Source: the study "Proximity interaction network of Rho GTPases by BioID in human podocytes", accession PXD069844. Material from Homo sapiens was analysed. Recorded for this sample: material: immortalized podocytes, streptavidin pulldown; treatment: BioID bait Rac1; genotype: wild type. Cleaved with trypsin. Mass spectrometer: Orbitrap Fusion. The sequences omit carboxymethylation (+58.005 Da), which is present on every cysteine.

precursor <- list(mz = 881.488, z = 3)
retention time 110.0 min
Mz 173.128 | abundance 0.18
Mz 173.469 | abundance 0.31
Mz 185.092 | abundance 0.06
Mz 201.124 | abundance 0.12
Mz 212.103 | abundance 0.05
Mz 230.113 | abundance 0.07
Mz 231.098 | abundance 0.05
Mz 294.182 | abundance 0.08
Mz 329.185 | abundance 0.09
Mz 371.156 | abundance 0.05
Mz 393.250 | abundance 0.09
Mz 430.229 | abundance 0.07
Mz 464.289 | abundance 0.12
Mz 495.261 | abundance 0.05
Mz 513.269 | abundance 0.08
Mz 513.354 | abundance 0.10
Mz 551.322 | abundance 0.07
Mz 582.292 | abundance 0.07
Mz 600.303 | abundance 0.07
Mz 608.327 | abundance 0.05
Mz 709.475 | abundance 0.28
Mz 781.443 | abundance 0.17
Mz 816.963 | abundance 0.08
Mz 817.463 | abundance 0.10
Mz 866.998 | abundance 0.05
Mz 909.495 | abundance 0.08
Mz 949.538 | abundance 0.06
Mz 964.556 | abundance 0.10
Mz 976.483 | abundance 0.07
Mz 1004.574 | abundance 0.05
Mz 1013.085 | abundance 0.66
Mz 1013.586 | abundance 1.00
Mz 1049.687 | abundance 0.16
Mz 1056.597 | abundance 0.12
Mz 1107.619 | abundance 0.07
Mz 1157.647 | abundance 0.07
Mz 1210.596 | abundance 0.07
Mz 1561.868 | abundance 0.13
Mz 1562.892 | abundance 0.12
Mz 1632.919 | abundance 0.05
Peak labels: 513.354 [y4], 709.475 [y6 +PV], 1049.687 [y10], 1561.868 [y15], 781.443 [y15(2+)], 1632.919 [y16 +A], 816.963 [y16(2+)], 964.556 [y19(2+) +PVV], 1013.085 [y20(2+) +P], 1056.597 [y21(2+) +S], 1157.647 [y23(2+) +TT], 201.124 [b2 +SL], 329.185 [b3 +Q], 430.229 [b4 +T], 1004.574 [y20-NH3(2+)], 513.269 [b5-H2O], 600.303 [b6-H2O], 173.128 [a2], 185.092 [internal-SP], 212.103 [internal-QT-H2O], 230.113 [internal-QT], 294.182 [internal-PPV], 393.250 [internal-PPVV], 464.289 [internal-PPVVA], 817.463 [y16(2+) 13C], 1013.586 [y20(2+) 13C]
Sequence: SLQTTSPPVVAPGNEN[+0.9840]GLAVPVPLRK (75%); SLQTTSPPVVAPGN[+0.9840]ENGLAVPVPLRK (10%)
Same sequence; the site is what is uncertain.
From protein: Serine/threonine-protein kinase 10 (STK10, O94804); Species: Homo sapiens; Measured neutral mass: 2641.442 Da